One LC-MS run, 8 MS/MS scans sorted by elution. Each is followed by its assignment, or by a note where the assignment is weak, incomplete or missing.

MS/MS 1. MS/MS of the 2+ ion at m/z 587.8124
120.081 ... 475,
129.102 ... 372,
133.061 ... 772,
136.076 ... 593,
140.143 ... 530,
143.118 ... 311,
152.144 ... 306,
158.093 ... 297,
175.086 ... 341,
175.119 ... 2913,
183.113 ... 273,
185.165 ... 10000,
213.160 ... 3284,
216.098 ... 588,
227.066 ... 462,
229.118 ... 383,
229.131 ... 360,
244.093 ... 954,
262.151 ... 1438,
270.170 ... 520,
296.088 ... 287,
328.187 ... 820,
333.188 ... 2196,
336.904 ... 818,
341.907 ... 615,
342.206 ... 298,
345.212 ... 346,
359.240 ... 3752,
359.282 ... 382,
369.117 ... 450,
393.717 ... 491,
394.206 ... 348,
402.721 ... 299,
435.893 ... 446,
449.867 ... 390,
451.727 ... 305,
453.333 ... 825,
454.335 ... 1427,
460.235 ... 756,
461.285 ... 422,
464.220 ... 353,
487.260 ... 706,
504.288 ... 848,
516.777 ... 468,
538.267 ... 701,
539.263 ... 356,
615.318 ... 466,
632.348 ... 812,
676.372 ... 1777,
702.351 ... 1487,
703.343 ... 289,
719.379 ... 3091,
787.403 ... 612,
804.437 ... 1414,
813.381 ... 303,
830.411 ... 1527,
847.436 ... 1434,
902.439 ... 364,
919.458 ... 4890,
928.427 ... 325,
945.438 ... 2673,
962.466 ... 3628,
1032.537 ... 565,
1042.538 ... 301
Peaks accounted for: 175.12 y1 +R | 262.15 y2 +S | 333.19 y3 +A | 504.29 y4 +K[Carbamyl] | 632.35 y5 +Q | 719.38 y6 +S | 847.44 y7 +Q | 962.47 y8 +D | 213.16 b2 +VL | 328.19 b3 +D | 158.09 y1-NH3 | 487.26 y4-NH3 | 615.32 y5-NH3 | 702.35 y6-NH3 | 830.41 y7-NH3 | 945.44 y8-NH3 | 185.17 a2 | 216.10 QS internal | 229.12 LD internal | 244.09 DQ internal
Leading candidate: VLDQSQK[Carbamyl]ASR
Posterior probability: 90%
Backbone bonds with an ion: 8 of 9 | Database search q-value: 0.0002 | Order taken from the database: V1-L2

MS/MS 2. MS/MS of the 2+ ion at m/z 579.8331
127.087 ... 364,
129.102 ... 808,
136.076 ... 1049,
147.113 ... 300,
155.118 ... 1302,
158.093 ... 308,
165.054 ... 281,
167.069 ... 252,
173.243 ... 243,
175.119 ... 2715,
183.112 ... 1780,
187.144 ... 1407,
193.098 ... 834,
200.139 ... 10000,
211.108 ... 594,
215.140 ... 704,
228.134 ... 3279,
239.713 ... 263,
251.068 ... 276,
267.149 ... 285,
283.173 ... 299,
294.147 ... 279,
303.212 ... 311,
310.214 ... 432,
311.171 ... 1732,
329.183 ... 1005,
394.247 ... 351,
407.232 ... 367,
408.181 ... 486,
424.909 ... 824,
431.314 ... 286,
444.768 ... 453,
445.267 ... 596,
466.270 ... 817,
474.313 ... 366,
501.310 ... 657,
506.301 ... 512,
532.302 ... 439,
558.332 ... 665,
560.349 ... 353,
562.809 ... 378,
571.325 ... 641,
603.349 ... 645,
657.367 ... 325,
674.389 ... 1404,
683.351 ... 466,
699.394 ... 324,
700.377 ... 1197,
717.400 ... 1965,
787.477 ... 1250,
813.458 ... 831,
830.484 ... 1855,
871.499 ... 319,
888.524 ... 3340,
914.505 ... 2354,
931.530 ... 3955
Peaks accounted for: no assignments
Leading candidate: no peptide assigned

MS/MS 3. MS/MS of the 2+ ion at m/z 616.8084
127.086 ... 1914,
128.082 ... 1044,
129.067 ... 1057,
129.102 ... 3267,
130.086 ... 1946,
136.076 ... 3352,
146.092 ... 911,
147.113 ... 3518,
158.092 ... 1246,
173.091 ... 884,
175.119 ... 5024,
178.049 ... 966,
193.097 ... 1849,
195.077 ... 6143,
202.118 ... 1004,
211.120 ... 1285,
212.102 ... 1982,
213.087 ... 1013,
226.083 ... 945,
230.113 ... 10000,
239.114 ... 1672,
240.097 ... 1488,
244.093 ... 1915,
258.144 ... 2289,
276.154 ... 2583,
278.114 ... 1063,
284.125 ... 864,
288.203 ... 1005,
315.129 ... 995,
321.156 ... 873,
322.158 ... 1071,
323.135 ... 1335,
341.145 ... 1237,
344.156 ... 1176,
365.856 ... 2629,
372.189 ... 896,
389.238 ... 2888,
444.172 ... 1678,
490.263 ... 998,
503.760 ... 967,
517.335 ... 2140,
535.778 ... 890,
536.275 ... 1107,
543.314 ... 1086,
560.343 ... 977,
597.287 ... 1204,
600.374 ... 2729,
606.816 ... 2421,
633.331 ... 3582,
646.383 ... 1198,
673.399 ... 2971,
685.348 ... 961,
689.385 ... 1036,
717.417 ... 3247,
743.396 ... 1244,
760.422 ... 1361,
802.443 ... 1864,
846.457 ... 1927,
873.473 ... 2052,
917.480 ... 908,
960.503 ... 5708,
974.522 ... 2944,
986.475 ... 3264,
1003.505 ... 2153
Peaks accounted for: 147.11 y1 +K | 276.15 y2 +E | 389.24 y3 +L | 560.34 y4 +K[Carbamyl] | 689.39 y5 +E | 760.42 y6 +A | 1003.51 y8 +NE | 230.11 b2 +TQ | 344.16 b3 +N | 129.10 y1-H2O | 130.09 y1-NH3 | 258.14 y2-H2O | 543.31 y4-NH3 | 743.40 y6-NH3 | 986.48 y8-NH3 | 212.10 b2-H2O | 213.09 b2-NH3 | 202.12 a2 | 315.13 NEA internal | 372.19 AEK[Carbamyl] internal | 444.17 NEAE internal
Leading candidate: TQNEAEK[Carbamyl]LEK
Posterior probability: 90%
Backbone bonds with an ion: 8 of 9 | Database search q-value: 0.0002 | Order taken from the database: T1-Q2

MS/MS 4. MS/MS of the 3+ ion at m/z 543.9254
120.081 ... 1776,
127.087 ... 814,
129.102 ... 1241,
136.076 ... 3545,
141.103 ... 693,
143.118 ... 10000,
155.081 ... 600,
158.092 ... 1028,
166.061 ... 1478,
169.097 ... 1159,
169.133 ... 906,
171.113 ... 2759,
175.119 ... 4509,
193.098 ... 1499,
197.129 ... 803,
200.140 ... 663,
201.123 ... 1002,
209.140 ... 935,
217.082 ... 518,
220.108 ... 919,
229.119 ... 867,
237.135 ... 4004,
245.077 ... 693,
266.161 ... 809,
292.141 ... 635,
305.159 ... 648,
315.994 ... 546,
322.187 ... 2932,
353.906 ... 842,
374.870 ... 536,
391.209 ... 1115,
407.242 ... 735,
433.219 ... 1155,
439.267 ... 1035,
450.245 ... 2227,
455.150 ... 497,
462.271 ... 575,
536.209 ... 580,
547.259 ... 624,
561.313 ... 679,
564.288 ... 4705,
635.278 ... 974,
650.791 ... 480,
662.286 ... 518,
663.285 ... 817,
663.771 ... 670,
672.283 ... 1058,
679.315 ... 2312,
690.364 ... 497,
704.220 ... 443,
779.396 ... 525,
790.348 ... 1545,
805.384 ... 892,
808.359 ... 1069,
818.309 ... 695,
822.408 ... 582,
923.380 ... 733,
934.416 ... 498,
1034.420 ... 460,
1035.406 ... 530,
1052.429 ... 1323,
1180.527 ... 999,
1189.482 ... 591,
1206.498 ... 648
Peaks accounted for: no assignments
Leading candidate: unassigned

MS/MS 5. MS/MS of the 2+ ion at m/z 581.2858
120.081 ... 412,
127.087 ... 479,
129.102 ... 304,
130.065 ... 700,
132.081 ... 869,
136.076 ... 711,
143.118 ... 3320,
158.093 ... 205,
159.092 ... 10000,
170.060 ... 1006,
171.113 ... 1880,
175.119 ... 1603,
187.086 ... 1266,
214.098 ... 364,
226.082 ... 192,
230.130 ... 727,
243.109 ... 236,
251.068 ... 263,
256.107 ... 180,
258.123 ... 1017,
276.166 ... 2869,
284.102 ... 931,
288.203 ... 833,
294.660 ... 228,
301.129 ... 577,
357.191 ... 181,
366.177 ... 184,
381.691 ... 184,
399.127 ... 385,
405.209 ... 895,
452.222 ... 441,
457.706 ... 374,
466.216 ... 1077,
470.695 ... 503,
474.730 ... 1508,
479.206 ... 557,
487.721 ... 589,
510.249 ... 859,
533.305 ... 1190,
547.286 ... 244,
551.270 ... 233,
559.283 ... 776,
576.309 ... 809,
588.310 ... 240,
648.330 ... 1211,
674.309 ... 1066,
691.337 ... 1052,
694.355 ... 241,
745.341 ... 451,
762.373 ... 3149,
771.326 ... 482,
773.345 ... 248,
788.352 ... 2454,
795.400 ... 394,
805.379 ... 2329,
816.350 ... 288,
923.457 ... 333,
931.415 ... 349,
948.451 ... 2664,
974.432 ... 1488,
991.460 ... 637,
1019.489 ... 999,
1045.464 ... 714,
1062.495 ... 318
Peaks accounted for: 175.12 y1 +R | 276.17 y2 +T | 405.21 y3 +E | 576.31 y4 +K[Carbamyl] | 691.34 y5 +D | 805.38 y6 +N | 991.46 y7 +W | 1062.50 y8 +A | 171.11 b2 +VA | 357.19 b3 +W | 158.09 y1-NH3 | 559.28 y4-NH3 | 674.31 y5-NH3 | 788.35 y6-NH3 | 974.43 y7-NH3 | 487.72 y7-NH3^2 | 1045.46 y8-NH3 | 143.12 a2 | 230.13 AW-CO internal | 258.12 AW internal | 301.13 WN internal | 159.09 imm. W
Leading candidate: VAWNDK[Carbamyl]ETR
Posterior probability: 90%
Backbone bonds with an ion: 8 of 8 | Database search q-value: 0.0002 | Order taken from the database: none

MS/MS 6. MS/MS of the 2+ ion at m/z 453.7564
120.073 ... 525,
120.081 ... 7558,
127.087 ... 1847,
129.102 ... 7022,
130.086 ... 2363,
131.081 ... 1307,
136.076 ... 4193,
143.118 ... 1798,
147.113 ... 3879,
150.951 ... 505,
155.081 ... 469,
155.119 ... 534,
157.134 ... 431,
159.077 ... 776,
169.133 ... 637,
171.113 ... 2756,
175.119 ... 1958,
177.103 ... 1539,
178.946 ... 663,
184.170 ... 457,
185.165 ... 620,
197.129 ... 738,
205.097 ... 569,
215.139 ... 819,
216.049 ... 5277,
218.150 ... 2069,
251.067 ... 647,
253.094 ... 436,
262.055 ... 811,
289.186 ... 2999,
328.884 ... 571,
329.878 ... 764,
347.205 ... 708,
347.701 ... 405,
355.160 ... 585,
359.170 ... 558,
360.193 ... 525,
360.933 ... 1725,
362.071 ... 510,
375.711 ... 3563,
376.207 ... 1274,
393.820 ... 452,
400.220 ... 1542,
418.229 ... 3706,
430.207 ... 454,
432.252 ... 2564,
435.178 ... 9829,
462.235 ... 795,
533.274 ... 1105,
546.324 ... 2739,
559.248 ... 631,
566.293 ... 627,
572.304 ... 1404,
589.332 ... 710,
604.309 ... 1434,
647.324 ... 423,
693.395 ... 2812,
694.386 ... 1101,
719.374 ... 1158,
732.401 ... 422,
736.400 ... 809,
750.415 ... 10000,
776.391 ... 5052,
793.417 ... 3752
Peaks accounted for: 147.11 y1 +K | 218.15 y2 +A | 289.19 y3 +A | 418.23 y4 +E | 589.33 y5 +K[Carbamyl] | 736.40 y6 +F | 793.42 y7 +G | 171.11 b2 +IG | 129.10 y1-H2O | 130.09 y1-NH3 | 400.22 y4-H2O | 572.30 y5-NH3 | 719.37 y6-NH3 | 360.19 y6-NH3^2 | 776.39 y7-NH3 | 143.12 a2 | 120.08 imm. F
Leading candidate: IGFK[Carbamyl]EAAK
Posterior probability: 50%
Not ruled out: LGFK[Carbamyl]EAAK, probability 30%; [Carbamyl]-IGFKEAAK, probability 10%

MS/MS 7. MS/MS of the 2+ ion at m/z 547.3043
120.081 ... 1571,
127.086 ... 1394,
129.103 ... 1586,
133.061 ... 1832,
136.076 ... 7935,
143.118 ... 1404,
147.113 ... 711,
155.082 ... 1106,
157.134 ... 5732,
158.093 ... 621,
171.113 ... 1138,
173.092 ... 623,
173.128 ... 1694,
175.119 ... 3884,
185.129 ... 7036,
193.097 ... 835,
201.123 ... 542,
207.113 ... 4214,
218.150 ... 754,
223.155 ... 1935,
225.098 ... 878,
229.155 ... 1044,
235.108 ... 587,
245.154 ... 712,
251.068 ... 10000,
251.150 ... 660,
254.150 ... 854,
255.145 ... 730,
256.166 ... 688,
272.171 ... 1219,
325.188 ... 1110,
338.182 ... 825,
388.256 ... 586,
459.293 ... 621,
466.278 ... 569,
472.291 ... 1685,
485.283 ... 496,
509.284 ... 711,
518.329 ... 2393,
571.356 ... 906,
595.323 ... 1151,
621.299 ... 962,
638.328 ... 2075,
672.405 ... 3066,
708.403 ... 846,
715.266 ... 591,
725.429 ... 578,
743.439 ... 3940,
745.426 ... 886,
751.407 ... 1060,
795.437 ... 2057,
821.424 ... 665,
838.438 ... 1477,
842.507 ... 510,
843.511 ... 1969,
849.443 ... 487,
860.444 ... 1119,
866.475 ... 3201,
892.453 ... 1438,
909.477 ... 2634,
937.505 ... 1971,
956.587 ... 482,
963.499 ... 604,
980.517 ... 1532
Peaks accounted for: 175.12 y1 +R | 338.18 y2 +Y | 509.28 y3 +K[Carbamyl] | 638.33 y4 +E | 751.41 y5 +I | 838.44 y6 +S | 909.48 y7 +A | 980.52 y8 +A | 185.13 b2 +IA | 256.17 b3 +A | 158.09 y1-NH3 | 621.30 y4-NH3 | 892.45 y7-NH3 | 963.50 y8-NH3 | 325.19 b4-H2O | 157.13 a2 | 136.08 imm. Y
Leading candidate: IAASIEK[Carbamyl]YR
Posterior probability: 90%
Backbone bonds with an ion: 8 of 8 | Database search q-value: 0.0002 | Order taken from the database: none

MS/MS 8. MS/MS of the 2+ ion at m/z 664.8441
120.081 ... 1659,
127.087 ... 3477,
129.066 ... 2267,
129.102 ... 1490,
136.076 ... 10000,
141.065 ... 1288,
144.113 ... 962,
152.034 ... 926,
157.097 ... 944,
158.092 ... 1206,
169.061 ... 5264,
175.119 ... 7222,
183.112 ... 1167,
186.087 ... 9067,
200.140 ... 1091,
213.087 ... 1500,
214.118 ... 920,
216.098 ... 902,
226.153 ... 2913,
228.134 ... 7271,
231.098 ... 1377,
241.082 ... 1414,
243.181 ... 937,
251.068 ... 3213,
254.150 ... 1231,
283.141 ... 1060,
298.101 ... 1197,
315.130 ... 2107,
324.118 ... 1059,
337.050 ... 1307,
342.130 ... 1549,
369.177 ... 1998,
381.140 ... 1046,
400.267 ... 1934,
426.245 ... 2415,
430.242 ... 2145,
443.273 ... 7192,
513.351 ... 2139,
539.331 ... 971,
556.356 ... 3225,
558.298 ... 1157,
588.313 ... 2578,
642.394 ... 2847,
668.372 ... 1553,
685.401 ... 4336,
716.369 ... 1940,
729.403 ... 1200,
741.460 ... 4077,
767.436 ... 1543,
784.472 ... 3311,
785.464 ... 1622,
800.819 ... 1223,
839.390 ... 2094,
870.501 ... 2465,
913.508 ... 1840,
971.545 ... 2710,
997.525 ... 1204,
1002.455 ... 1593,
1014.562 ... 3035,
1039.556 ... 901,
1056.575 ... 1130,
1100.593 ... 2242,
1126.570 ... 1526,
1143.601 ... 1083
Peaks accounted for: 175.12 y1 +R | 443.27 y3 +PK[Carbamyl] | 556.36 y4 +L | 685.40 y5 +E | 784.47 y6 +V | 913.51 y7 +E | 1014.56 y8 +T | 1143.60 y9 +E | 186.09 b2 +GQ | 315.13 b3 +E | 426.25 y3-NH3 | 539.33 y4-NH3 | 668.37 y5-NH3 | 767.44 y6-NH3 | 997.53 y8-NH3 | 1126.57 y9-NH3 | 169.06 b2-NH3 | 298.10 b3-NH3 | 158.09 a2
Leading candidate: GQETEVELPK[Carbamyl]R
Posterior probability: 90%
Backbone bonds with an ion: 8 of 10 | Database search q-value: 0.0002 | Order taken from the database: G1-Q2, P9-K10

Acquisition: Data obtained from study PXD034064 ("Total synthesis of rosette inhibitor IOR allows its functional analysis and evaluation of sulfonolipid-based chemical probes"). enzyme=trypsin.